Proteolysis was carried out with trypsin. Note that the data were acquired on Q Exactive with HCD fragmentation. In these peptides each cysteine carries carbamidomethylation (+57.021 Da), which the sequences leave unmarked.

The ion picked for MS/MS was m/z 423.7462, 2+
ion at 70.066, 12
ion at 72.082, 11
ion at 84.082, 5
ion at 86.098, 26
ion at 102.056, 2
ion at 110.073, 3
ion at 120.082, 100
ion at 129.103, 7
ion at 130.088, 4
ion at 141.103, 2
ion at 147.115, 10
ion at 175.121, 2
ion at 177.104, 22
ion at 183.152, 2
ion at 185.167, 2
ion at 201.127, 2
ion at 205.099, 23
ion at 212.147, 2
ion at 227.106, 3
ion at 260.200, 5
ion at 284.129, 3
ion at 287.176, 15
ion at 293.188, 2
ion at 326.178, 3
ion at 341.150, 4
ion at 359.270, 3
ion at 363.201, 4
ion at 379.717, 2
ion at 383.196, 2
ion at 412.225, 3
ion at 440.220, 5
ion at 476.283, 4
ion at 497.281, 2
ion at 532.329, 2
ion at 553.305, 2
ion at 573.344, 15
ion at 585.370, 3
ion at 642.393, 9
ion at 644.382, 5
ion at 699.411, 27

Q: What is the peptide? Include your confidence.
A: FGGPEVLK
Reliability: very high

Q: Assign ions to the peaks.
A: 70.066 is Imm-P; 72.082 is Imm-V; 84.082 is Imm-K-NH3; 86.098 is Imm-L/I; 102.056 is Imm-E; 120.082 is Imm-F; 129.103 is y_1-H2O; 130.088 is y_1-NH3; 147.115 is y_1; 177.104 is a_2; 205.099 is b_2; 227.106 is PE internal; 260.200 is y_2; 284.129 is GPE internal; 293.188 is y_5++; 326.178 is PEV internal; 341.150 is GGPE internal; 359.270 is y_3; 383.196 is GPEV internal; 585.370 is y_5; 642.393 is y_6; 699.411 is y_7

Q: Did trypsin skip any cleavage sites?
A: Zero missed sites.

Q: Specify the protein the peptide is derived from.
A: Quinone oxidoreductase (CRYZ, Q08257), residues 16 to 23.